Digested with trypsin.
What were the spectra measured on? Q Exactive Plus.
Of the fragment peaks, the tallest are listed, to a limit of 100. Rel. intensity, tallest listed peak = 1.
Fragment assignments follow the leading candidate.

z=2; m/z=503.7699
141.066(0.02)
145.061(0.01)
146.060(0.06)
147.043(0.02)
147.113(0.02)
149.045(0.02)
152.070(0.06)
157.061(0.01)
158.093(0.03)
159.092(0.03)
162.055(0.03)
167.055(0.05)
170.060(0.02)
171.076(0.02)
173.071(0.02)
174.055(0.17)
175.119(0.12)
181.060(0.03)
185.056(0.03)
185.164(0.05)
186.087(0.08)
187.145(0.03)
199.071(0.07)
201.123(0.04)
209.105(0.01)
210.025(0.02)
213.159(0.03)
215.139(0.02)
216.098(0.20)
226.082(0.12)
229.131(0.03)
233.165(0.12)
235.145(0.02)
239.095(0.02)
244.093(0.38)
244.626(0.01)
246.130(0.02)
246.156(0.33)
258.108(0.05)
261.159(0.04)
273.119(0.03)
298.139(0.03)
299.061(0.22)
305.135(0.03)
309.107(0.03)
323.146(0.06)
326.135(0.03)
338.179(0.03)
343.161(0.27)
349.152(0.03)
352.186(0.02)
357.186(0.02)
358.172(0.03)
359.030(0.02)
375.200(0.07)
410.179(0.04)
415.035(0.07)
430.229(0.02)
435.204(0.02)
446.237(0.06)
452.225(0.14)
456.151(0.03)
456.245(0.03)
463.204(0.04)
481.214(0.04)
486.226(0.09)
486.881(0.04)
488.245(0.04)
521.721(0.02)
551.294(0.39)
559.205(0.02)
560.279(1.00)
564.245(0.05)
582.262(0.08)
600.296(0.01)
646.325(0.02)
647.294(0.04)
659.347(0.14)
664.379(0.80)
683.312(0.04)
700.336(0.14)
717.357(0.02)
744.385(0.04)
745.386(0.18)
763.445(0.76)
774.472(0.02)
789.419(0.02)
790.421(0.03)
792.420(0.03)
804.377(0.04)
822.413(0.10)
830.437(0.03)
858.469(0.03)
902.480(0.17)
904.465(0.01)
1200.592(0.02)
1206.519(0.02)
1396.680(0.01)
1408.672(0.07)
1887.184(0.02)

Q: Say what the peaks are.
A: [(175.119, "y1"), (338.179, "y2"), (452.225, "y3"), (551.294, "y4"), (664.379, "y5"), (763.445, "y6"), (244.093, "b2"), (343.161, "b3"), (456.245, "b4"), (158.093, "y1-NH3"), (226.082, "b2-H2O"), (326.135, "b3-NH3"), (216.098, "a2")]

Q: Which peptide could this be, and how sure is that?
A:
  NEVIVNYR - confident, 99%